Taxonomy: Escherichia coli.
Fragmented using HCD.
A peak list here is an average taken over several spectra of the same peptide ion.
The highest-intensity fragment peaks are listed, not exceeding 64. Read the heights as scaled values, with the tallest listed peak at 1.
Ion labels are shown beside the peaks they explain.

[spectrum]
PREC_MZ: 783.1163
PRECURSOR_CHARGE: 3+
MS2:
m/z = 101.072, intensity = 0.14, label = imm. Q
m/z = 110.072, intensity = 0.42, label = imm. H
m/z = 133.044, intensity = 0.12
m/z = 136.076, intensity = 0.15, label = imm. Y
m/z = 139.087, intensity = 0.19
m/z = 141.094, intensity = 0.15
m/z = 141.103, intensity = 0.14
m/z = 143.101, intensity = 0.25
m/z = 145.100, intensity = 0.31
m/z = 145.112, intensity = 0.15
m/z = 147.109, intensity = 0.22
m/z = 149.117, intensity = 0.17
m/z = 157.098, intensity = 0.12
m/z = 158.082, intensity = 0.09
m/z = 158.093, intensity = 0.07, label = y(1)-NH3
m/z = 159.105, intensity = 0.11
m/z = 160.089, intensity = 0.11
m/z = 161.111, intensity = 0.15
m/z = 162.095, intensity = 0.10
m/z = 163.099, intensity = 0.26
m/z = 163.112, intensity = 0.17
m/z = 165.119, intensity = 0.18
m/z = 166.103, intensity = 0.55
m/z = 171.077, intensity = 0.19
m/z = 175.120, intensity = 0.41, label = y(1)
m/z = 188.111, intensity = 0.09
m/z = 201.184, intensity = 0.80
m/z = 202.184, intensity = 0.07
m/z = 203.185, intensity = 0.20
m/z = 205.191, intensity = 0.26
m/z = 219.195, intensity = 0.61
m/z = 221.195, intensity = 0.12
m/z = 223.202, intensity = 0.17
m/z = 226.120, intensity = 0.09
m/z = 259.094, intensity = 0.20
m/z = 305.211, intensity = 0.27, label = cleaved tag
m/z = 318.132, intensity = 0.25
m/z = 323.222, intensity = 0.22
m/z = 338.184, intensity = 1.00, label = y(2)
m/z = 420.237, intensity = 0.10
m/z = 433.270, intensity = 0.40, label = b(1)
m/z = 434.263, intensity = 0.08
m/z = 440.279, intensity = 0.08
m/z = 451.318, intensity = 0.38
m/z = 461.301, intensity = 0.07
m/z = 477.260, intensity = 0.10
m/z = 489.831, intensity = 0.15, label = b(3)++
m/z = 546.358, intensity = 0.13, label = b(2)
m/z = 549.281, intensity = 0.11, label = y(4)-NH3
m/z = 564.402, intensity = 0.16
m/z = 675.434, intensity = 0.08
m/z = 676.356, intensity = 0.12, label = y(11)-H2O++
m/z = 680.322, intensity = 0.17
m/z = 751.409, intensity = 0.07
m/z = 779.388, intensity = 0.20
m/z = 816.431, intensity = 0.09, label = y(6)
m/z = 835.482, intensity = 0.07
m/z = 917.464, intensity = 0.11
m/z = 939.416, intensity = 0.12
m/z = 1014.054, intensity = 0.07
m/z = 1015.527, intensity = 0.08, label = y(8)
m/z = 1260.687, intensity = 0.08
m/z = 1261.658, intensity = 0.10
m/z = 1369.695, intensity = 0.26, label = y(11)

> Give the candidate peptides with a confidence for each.
[iTRAQ8plex]-QLK[iTRAQ8plex]PQEAQHLLDYR, confident

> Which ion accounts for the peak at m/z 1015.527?
Assignment for m/z 1015.527: y(8), i.e. the last 8 residues (AQHLLDYR), charge 1+.

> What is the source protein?
G/U mismatch-specific DNA glycosylase (mug, P0A9H1), residues 50 to 63.

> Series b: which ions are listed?
b1, b2 and b3.

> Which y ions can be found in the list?
y1, y2, y6, y8 and y11.